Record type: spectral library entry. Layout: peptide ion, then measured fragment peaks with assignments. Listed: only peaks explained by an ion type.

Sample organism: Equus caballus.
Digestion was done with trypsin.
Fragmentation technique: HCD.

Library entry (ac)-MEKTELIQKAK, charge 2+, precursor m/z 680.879
[146.06,1559] a1
[147.11,2363] y1
[174.06,1830] b1
[200.14,576] y2-H2O
[213.09,468] internal TE-H2O
[218.15,3354] y2
[231.10,1160] internal TE
[240.13,9999] internal EK-H2O
[242.15,1546] internal IQ
[257.16,1405] internal QK
[258.14,1306] internal EK
[328.20,402] internal QKA
[328.24,565] y3-H2O
[344.18,2302] internal TEL
[346.25,1896] y3
[359.19,345] internal EKT
[457.27,1507] y4-NH3
[474.30,1423] y4
[514.23,433] b4-H2O
[529.83,361] y9 2+
[532.24,542] b4
[585.35,712] y10-H2O 2+
[587.39,996] y5
[643.28,504] b5-H2O
[661.29,572] b5
[700.47,1645] y6
[774.37,620] b6
[829.51,1485] y7
[930.56,3723] y8
[1058.67,557] y9
Confidence: 0.99

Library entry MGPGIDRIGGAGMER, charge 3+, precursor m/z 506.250
[143.12,868] internal GI-CO
[155.08,1412] internal GP
[158.09,659] y1-NH3
[161.07,444] a2
[171.11,375] internal GI
[175.12,3830] y1
[189.07,512] b2
[212.10,772] internal GPG
[443.56,1655] y13 3+
[473.75,2444] y9 2+
[492.22,694] y4
[531.26,1633] y10 2+
[587.80,1867] y11 2+
[616.31,9999] y12 2+
[620.28,566] y6
[656.33,326] y13-NH3 2+
[664.84,2737] y13 2+
[677.30,1710] y7
[684.34,378] y14-H2O 2+
[684.84,735] y14-NH3 2+
[693.35,5043] y14 2+
[790.39,1130] y8
[929.47,318] y9-NH3
[1044.50,522] y10-NH3
Confidence: 0.99

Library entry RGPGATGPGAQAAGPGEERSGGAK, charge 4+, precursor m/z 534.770
[147.11,3283] y1
[155.08,3303] internal GP
[200.10,1108] internal AQ
[218.15,1137] y2
[226.12,1311] internal PGA
[261.64,1234] b6-H2O 2+
[367.19,2810] b9-H2O 2+
[411.25,1328] a5
[439.24,1554] b5
[485.74,1017] y10-NH3 2+
[494.25,6679] y10 2+
[522.27,953] b6-H2O
[522.76,9174] y11 2+
[540.29,937] b6
[558.28,3278] y12 2+
[569.31,1328] a7
[579.30,1051] b7-H2O
[593.79,4050] y13 2+
[597.31,9999] b7
[649.32,1672] y14-NH3 2+
[751.38,7323] b9
[794.43,2746] a10
[822.43,1673] b10
[833.42,1061] y8
[890.44,1114] y9
[987.48,3408] y10
[1044.51,1769] y11
[1115.53,1087] y12
Confidence: 0.99

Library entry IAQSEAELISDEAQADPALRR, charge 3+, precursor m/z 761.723
[141.10,709] internal PA-CO
[157.13,1852] a2
[169.10,685] internal PA
[175.12,4873] y1
[183.08,880] internal EA-H2O
[185.13,1548] b2
[198.09,995] internal QS-H2O
[199.07,995] internal SE-H2O
[200.10,1350] internal AQ
[201.09,1788] internal EA
[216.10,1343] internal QS
[217.08,850] internal SE
[306.70,3239] y5 2+
[313.19,924] b3
[314.17,738] internal AEL
[438.28,1651] internal PALR
[563.80,1570] y10 2+
[595.37,2732] y5-NH3
[612.39,9999] y5
[664.83,1095] y12 2+
[721.37,1748] y13 2+
[777.91,1094] y14 2+
[877.96,1897] y16 2+
[933.47,783] y17-H2O 2+
[942.48,891] y17 2+
[986.00,2218] y18 2+
[1041.51,848] y19-NH3 2+
[1085.53,705] y20 2+
[1086.04,1060] y20 2+ iso1
[1311.64,756] y12-NH3
Confidence: 0.99

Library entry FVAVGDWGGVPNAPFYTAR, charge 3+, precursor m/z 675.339
[141.10,368] internal AP-CO
[143.12,806] internal VA-CO
[158.09,601] y1-NH3
[159.09,2002] immonium W
[169.10,315] internal AP
[171.11,690] internal VA
[175.12,2167] y1
[184.11,1052] internal PN-CO
[197.13,323] internal VP
[212.10,6699] internal PN
[217.13,1542] internal PF-CO
[219.15,3879] a2
[229.13,366] b2-H2O
[245.13,1327] internal PF
[246.16,512] y2
[247.14,2788] b2
[272.12,314] internal VGD
[283.14,3359] internal PNA
[301.13,691] internal WGG
[318.18,1982] b3
[330.18,490] y3-NH3
[343.16,673] internal AVGD
[347.20,936] y3
[359.13,310] internal GDW
[377.70,1116] y6 2+
[400.20,353] internal WGGV
[408.19,663] internal PFY
[416.16,454] internal GDWG
[493.24,419] y4-NH3
[510.27,2444] y4
[518.76,666] y9 2+
[589.30,432] b6
[657.34,2986] y5
[737.36,746] y6-NH3
[754.39,9999] y6
[825.43,3010] y7
[871.41,393] b9-H2O
[889.42,758] b9
[922.44,549] y8-NH3
[939.47,2788] y8
[1019.50,915] y9-NH3
[1036.52,7695] y9
[1249.64,321] y12
Confidence: 0.99